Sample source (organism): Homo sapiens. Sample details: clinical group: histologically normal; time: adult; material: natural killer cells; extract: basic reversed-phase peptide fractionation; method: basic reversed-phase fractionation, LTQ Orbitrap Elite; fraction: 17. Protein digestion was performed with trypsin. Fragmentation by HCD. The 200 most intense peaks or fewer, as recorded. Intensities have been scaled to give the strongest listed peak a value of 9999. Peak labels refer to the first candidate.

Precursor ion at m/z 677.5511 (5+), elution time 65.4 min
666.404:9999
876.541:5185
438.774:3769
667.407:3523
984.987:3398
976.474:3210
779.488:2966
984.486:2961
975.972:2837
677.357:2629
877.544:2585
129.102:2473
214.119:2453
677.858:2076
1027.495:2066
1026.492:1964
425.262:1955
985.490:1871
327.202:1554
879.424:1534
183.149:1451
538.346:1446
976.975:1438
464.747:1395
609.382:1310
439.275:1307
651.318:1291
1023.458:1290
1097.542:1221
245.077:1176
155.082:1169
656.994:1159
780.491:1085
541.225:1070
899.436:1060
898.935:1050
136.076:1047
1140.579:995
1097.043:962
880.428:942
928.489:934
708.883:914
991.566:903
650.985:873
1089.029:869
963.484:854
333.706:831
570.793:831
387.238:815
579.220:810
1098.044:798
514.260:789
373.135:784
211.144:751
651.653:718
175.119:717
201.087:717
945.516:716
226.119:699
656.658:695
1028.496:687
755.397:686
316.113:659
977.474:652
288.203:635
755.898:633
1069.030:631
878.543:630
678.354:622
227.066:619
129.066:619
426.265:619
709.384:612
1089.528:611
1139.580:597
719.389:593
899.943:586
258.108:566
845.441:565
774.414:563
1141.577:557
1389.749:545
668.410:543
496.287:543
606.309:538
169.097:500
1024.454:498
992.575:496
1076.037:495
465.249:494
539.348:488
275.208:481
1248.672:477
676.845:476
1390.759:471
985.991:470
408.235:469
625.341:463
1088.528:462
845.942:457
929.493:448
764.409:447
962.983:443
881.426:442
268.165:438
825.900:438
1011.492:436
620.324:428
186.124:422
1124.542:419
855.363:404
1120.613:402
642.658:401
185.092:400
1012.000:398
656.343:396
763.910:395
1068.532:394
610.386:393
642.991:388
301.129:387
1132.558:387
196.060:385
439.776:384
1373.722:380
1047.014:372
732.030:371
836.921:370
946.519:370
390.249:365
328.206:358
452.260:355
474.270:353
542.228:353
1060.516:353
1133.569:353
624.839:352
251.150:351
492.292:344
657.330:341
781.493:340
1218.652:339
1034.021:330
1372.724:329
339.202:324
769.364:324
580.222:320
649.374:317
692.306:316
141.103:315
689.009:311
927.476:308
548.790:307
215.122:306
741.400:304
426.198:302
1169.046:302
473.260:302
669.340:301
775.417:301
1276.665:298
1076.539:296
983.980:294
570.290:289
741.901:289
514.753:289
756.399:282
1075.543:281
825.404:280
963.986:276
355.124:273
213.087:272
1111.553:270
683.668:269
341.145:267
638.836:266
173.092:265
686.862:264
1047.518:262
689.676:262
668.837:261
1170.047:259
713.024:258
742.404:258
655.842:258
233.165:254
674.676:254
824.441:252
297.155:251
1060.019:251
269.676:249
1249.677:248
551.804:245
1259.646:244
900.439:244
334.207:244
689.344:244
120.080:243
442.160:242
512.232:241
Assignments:
m/z 175.119: y1
m/z 288.203: y2
m/z 425.262: y3
m/z 538.346: y4
m/z 269.676: y4 2+
m/z 609.382: y5
m/z 666.404: y6
m/z 333.706: y6 2+
m/z 779.488: y7
m/z 390.249: y7 2+
m/z 876.541: y8
m/z 438.774: y8 2+
m/z 991.566: y9
m/z 496.287: y9 2+
m/z 1120.613: y10
m/z 1248.672: y12
m/z 624.839: y12 2+
m/z 708.883: y14 2+
m/z 945.516: b7
m/z 473.260: b7 2+
m/z 1276.665: b10
m/z 638.836: b10 2+
m/z 1389.749: b11
m/z 763.910: b12 2+
m/z 845.441: b13 2+
m/z 984.486: b15 2+
m/z 656.658: b15 3+
m/z 689.009: b16 3+
m/z 1068.532: b17 2+
m/z 1097.043: b18 2+
m/z 1132.558: b19 2+
m/z 408.235: y3-NH3
m/z 649.374: y6-NH3
m/z 551.804: y10-H2O 2+
m/z 928.489: b7-NH3
m/z 464.747: b7-NH3 2+
m/z 548.790: b9-NH3 2+
m/z 1259.646: b10-NH3
m/z 1372.724: b11-NH3
m/z 686.862: b11-NH3 2+
m/z 755.397: b12-NH3 2+
m/z 836.921: b13-NH3 2+
m/z 975.972: b15-NH3 2+
m/z 1060.019: b17-NH3 2+
m/z 1088.528: b18-NH3 2+
m/z 129.066: internal-AG
m/z 141.103: internal-PA-CO
m/z 169.097: internal-PA
m/z 173.092: internal-AE-CO
m/z 183.149: internal-PL-CO
m/z 185.092: internal-DP-CO
m/z 201.087: internal-AE
m/z 211.144: internal-PL
m/z 213.087: internal-DP
m/z 226.119: internal-PAG
m/z 227.066: internal-ED-H2O
m/z 245.077: internal-ED
m/z 251.150: internal-LH
m/z 258.108: internal-GAE
m/z 268.165: internal-PLG
m/z 297.155: internal-PAGA
m/z 301.129: internal-HY
m/z 316.113: internal-AED
m/z 339.202: internal-PLGA
m/z 341.145: internal-DPAG
m/z 373.135: internal-GAED
m/z 426.198: internal-PAGAE
m/z 442.160: internal-YYD
m/z 514.260: internal-LRED
m/z 541.225: internal-PAGAED
m/z 579.220: internal-HYYD
m/z 120.080: Imm-F
m/z 136.076: Imm-Y
m/z 334.207: y6 2+ M+1
m/z 426.265: y3 M+1
m/z 439.275: y8 2+ M+1
m/z 439.776: y8 2+ M+2
m/z 465.249: b7-NH3 2+ M+1
m/z 539.348: y4 M+1
m/z 542.228: internal-PAGAED M+1
m/z 580.222: internal-HYYD M+1
m/z 610.386: y5 M+1
m/z 625.341: y12 2+ M+1
m/z 656.994: b15 3+ M+1
m/z 657.330: b15 3+ M+2
m/z 667.407: y6 M+1
m/z 668.410: y6 M+2
m/z 689.344: b16 3+ M+1
m/z 689.676: b16 3+ M+2
m/z 709.384: y14 2+ M+1
m/z 755.898: b12-NH3 2+ M+1
m/z 756.399: b12-NH3 2+ M+2
m/z 764.409: b12 2+ M+1
m/z 780.491: y7 M+1
m/z 781.493: y7 M+2
m/z 845.942: b13 2+ M+1
m/z 877.544: y8 M+1
m/z 878.543: y8 M+2
m/z 929.493: b7-NH3 M+1
m/z 946.519: b7 M+1
m/z 976.474: b15-NH3 2+ M+1
m/z 976.975: b15-NH3 2+ M+2
m/z 977.474: b15-NH3 2+ M+3
m/z 984.987: b15 2+ M+1
m/z 985.490: b15 2+ M+2
m/z 985.991: b15 2+ M+3
m/z 992.575: y9 M+1
m/z 1060.516: b17-NH3 2+ M+1
m/z 1069.030: b17 2+ M+1
m/z 1089.029: b18-NH3 2+ M+1
m/z 1089.528: b18-NH3 2+ M+2
m/z 1097.542: b18 2+ M+1
m/z 1098.044: b18 2+ M+2
m/z 1249.677: y12 M+1
m/z 1373.722: b11-NH3 M+1
m/z 1390.759: b11 M+1
Assignment: (carb)-KFILREDPAYLHYYDPAGAEDPLGAIHLR, near certain
Modified residues: carbamylation on the N-terminus | Elemental formula: C156H231N41O44 | Calculated mass: 3382.7099 Da | Precursor mass error: +2.7 ppm | Protein's organism: Homo sapiens